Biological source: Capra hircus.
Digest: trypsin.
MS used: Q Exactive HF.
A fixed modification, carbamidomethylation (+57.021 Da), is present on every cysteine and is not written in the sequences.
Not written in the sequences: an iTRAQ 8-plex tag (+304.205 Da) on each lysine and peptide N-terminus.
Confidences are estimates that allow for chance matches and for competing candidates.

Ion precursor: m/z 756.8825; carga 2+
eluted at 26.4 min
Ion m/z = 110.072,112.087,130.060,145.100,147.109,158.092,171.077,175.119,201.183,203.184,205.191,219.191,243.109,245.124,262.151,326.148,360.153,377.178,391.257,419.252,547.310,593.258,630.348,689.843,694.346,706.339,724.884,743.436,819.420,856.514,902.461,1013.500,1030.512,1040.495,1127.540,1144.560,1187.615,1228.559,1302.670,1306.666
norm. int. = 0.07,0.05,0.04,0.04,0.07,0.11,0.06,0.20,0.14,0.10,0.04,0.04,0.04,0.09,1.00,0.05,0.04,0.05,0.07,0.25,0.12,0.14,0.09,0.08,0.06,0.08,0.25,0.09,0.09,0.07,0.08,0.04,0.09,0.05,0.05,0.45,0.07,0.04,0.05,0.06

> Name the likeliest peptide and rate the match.
NQM(+15.99)LISEDSR, probability 0.99

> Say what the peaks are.
y1+ (175.119) | y2+ (262.151) | y3+ (377.178) | y5+ (593.258) | y6+ (706.339) | y7+ (819.420) | b1+ (419.252) | b2+ (547.310) | b3+ (694.346) | y1-NH3+ (158.092) | y2-NH3+ (245.124) | y3-NH3+ (360.153) | y8-CH4SO+ (902.461) | y9-CH4SO+ (1030.512) | b3-CH4SO+ (630.348) | b4-CH4SO+ (743.436) | b5-CH4SO+ (856.514) | b8-CH4SO+ (1187.615) | a1+ (391.257) | prec-CH4SO++ (724.884) | R-NH3 immonium (112.087)

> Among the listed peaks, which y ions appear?
y1, y2, y3, y5, y6 and y7.

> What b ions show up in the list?
b1, b2 and b3.

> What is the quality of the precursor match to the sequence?
Error in ppm: -3.4 (calculated m/z 756.8851).